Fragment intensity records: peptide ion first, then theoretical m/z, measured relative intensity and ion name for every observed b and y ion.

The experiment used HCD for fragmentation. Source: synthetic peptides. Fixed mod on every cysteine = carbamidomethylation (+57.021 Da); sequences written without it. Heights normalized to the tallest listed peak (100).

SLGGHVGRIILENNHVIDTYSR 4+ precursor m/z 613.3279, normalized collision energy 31
<pre>
{175.119, 9%} <y1>
{201.123, 18%} <b2>
{258.145, 3%} <b3>
{382.712, 2%} <b8^2>
{452.225, 3%} <b5>
{495.754, 6%} <y8^2>
{526.262, 14%} <y4>
{533.290, 13%} <b15^3>
{566.313, 6%} <b16^3>
{608.315, 8%} <b7>
{616.859, 5%} <b12^2>
{634.006, 10%} <y16^3>
{641.289, 21%} <y5>
{667.029, 6%} <y17^3>
{673.881, 6%} <b13^2>
{712.715, 6%} <y18^3>
{730.902, 25%} <b14^2>
{731.722, 6%} <y19^3>
{750.729, 100%} <y20^3>
{754.373, 58%} <y6>
{787.402, 4%} <y13^2>
{788.424, 6%} <y21^3>
{799.432, 7%} <b15^2>
{853.441, 19%} <y7>
</pre>

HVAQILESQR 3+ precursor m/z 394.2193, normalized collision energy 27
<pre>
{175.119, 9%} <y1>
{195.608, 1%} <y3^2>
{218.619, 5%} <b4^2>
{237.135, 17%} <b2>
{260.130, 1%} <y4^2>
{275.161, 1%} <b5^2>
{303.178, 3%} <y2>
{308.172, 7%} <b3>
{316.672, 2%} <y5^2>
{331.703, 1%} <b6^2>
{390.210, 35%} <y3>
{436.230, 68%} <b4>
{519.252, 100%} <y4>
{549.314, 55%} <b5>
{632.336, 34%} <y5>
{662.398, 3%} <b6>
{745.420, 2%} <y6>
{791.441, 1%} <b7>
</pre>

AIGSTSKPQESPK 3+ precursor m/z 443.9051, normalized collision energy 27
<pre>
{147.113, 1%} <y1>
{185.128, 12%} <b2>
{242.150, 1%} <b3>
{244.166, 8%} <y2>
{329.182, 1%} <b4>
{331.198, 4%} <y3>
{343.179, 1%} <y6^2>
{407.227, 2%} <y7^2>
{450.743, 3%} <y8^2>
{460.240, 1%} <y4>
{501.267, 9%} <y9^2>
{544.783, 8%} <y10^2>
{573.293, 100%} <y11^2>
{588.299, 1%} <y5>
{629.836, 2%} <y12^2>
{685.352, 24%} <y6>
{813.446, 2%} <y7>
{900.479, 4%} <y8>
{1001.526, 1%} <y9>
</pre>

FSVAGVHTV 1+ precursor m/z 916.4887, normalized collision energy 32
<pre>
{219.134, 7%} <y2>
{235.108, 5%} <b2>
{334.176, 4%} <b3>
{356.193, 100%} <y3>
{405.213, 3%} <b4>
{455.261, 6%} <y4>
{462.235, 13%} <b5>
{512.283, 18%} <y5>
{561.303, 8%} <b6>
{583.320, 18%} <y6>
{682.388, 6%} <y7>
{698.362, 44%} <b7>
{769.420, 3%} <y8>
{799.410, 27%} <b8>
</pre>

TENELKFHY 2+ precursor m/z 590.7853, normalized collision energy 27
<pre>
{182.081, 16%} <y1>
{231.098, 92%} <b2>
{319.140, 41%} <y2>
{345.140, 17%} <b3>
{418.719, 2%} <y6^2>
{466.208, 35%} <y3>
{474.183, 26%} <b4>
{475.740, 78%} <y7^2>
{500.248, 50%} <b8^2>
{540.261, 32%} <y8^2>
{587.267, 10%} <b5>
{594.303, 42%} <y4>
{707.388, 49%} <y5>
{715.362, 2%} <b6>
{836.430, 28%} <y6>
{862.430, 16%} <b7>
{950.473, 100%} <y7>
{999.489, 11%} <b8>
{1079.516, 5%} <y8>
</pre>

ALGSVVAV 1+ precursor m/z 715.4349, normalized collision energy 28
<pre>
{185.128, 16%} <b2>
{189.123, 9%} <y2>
{242.150, 19%} <b3>
{288.192, 14%} <y3>
{329.182, 43%} <b4>
{387.260, 6%} <y4>
{428.250, 100%} <b5>
{474.292, 2%} <y5>
{527.319, 59%} <b6>
{531.314, 2%} <y6>
{598.356, 39%} <b7>
{644.398, 1%} <y7>
</pre>

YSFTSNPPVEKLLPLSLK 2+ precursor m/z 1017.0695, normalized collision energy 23
<pre>
{147.113, 4%} <y1>
{251.103, 2%} <b2>
{260.197, 4%} <y2>
{347.229, 20%} <y3>
{398.171, 3%} <b3>
{499.219, 10%} <b4>
{557.366, 98%} <y5>
{586.251, 4%} <b5>
{667.426, 36%} <y12^2>
{670.450, 18%} <y6>
{700.294, 44%} <b6>
{724.448, 13%} <y13^2>
{767.964, 10%} <y14^2>
{783.534, 6%} <y7>
{797.346, 8%} <b7>
{818.488, 17%} <y15^2>
{892.022, 21%} <y16^2>
{911.629, 8%} <y8>
{935.538, 15%} <y17^2>
{944.017, 10%} <b17^2>
{1040.671, 4%} <y9>
{1122.510, 9%} <b10>
{1236.793, 17%} <y11>
{1333.845, 100%} <y12>
{1363.689, 4%} <b12>
{1447.888, 9%} <y13>
{1476.773, 28%} <b13>
</pre>

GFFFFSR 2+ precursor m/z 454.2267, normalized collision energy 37
<pre>
{175.119, 43%} <y1>
{205.097, 21%} <b2>
{262.151, 16%} <y2>
{352.166, 3%} <b3>
{409.219, 71%} <y3>
{556.288, 100%} <y4>
{703.356, 84%} <y5>
</pre>